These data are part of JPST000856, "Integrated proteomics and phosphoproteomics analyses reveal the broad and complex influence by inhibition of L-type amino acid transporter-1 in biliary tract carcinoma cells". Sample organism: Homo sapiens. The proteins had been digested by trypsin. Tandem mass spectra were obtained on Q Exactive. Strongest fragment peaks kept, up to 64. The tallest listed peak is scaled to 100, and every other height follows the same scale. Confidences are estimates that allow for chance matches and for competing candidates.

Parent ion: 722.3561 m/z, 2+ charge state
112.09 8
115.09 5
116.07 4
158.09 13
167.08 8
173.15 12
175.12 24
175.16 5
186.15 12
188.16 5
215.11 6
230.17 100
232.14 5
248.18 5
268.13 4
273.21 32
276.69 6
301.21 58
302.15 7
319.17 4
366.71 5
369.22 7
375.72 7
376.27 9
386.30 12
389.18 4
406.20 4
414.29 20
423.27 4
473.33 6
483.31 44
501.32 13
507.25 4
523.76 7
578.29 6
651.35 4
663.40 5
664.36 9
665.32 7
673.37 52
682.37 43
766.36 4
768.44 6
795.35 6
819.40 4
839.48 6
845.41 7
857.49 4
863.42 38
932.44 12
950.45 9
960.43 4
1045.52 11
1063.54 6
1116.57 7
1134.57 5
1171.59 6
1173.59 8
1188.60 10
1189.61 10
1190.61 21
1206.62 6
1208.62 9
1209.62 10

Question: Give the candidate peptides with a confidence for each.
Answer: (+229.16)-AIS(+79.97)PTSATSSGR
Confidence: 0.99

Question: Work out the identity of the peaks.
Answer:
y(1): 175.12
y(2): 232.14
y(3): 319.17
y(4): 406.20
y(5): 507.25
y(6): 578.29
y(7): 665.32
y(8): 766.36
y(9): 863.42
b(1): 301.21
b(2): 414.29
y(1)-NH3: 158.09
y(2)-NH3: 215.11
y(3)-NH3: 302.15
y(4)-NH3: 389.18
y(9)-H2O: 845.41
y(10)-H3PO4: 932.44
y(11)-H3PO4: 1045.52
b(3)-H3PO4: 483.31
b(6)-H3PO4: 768.44
b(7)-H3PO4: 839.48
a(1): 273.21
a(2): 386.30
precursor-H3PO4²⁺: 673.37
immonium R-NH3: 112.09
tag ion: 230.17

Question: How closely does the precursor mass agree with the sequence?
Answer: With a calculated m/z of 722.3557, the error comes to +0.5 ppm.

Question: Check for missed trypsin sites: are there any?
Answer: No missed cleavages.

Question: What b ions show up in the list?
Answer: b1 and b2.